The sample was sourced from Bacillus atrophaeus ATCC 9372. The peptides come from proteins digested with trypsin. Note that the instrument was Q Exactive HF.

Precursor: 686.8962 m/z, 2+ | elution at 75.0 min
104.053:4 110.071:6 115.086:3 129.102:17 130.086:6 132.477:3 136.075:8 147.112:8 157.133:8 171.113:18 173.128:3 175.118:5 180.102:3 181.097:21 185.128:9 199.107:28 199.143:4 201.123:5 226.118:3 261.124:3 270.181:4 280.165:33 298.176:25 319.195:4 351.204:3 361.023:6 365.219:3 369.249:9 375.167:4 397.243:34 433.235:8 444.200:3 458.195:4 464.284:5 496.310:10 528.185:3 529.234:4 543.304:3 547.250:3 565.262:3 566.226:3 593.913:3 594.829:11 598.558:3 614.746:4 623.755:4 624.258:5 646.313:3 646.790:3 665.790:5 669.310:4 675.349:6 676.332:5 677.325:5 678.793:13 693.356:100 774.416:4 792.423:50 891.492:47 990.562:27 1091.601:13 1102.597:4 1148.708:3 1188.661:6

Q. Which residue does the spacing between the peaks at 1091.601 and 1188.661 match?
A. Measured gap 97.060 versus residue mass 97.053: a match to proline (P).

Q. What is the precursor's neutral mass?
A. That works out to 1371.778 Da: (m/z − 1.00728) × 2.

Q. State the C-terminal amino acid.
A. Lysine, i.e. K.

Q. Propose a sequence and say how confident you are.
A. {"IAPTVVVPYNTAK": "99%"}

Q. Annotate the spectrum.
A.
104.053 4 ?
110.071 6 ?
115.086 3 ?
129.102 17 y1-H2O
130.086 6 y1-NH3
132.477 3 ?
136.075 8 imm Y
147.112 8 y1
157.133 8 a2
171.113 18 PT-CO internal
173.128 3 ?
175.118 5 ?
180.102 3 ?
181.097 21 PT-H2O internal
185.128 9 b2
199.107 28 PT internal
199.143 4 VV internal
201.123 5 y2-NH3
226.118 3 ?
261.124 3 PY internal
270.181 4 ?
280.165 33 PTV-H2O internal
298.176 25 PTV internal
319.195 4 y3
351.204 3 ?
361.023 6 ?
365.219 3 b4-H2O
369.249 9 ?
375.167 4 PYN internal
397.243 34 PTVV internal
433.235 8 y4
444.200 3 ?
458.195 4 ?
464.284 5 b5-H2O
496.310 10 PTVVV internal
528.185 3 ?
529.234 4 ?
543.304 3 ?
547.250 3 PYNTA internal
565.262 3 ?
566.226 3 ?
593.913 3 ?
594.829 11 y11++
598.558 3 ?
614.746 4 ?
623.755 4 ?
624.258 5 ?
646.313 3 ?
646.790 3 ?
665.790 5 ?
669.310 4 ?
675.349 6 y6-H2O
676.332 5 y6-NH3
677.325 5 ?
678.793 13 ?
693.356 100 y6
774.416 4 y7-H2O
792.423 50 y7
891.492 47 y8
990.562 27 y9
1091.601 13 y10
1102.597 4 ?
1148.708 3 ?
1188.661 6 y11

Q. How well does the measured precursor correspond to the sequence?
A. Theoretical m/z 686.8954; mass error +1.2 ppm.

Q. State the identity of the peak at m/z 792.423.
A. m/z 792.423 is assigned as y7, that is, the last 7 residues (VPYNTAK), charge 1+.

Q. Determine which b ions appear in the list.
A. b2.

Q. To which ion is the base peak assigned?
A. The peak at m/z 693.356 belongs to y6, i.e. the last 6 residues (PYNTAK), charge 1+.